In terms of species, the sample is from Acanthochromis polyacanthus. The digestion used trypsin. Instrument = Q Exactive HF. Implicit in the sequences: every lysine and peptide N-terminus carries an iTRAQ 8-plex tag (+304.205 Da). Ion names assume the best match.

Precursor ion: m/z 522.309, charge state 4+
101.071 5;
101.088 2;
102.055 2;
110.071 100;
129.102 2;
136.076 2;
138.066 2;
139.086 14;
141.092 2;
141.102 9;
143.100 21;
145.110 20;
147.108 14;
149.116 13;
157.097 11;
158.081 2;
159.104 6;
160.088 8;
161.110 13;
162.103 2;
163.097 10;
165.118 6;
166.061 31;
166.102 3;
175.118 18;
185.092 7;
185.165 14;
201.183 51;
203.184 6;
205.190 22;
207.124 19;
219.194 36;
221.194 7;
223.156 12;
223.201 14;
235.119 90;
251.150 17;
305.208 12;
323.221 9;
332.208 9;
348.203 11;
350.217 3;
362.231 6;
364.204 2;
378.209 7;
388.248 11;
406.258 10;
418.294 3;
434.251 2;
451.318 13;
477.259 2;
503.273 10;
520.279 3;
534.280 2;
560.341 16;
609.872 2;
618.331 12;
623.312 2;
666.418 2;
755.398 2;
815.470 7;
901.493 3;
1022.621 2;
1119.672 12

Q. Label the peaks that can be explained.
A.
175.118  y1 +R
1022.621  y6
1119.672  y7 +P
560.341  y7^2+
609.872  y8^2+ +V
666.418  y9^2+ +L
406.258  b1 +T
618.331  b3 +DP
755.398  b4 +H
503.273  b2-H2O
348.203  PHL internal
350.217  HLV internal
110.071  immonium H

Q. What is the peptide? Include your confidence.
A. TDPHLVPSITNKR
Confidence: 99%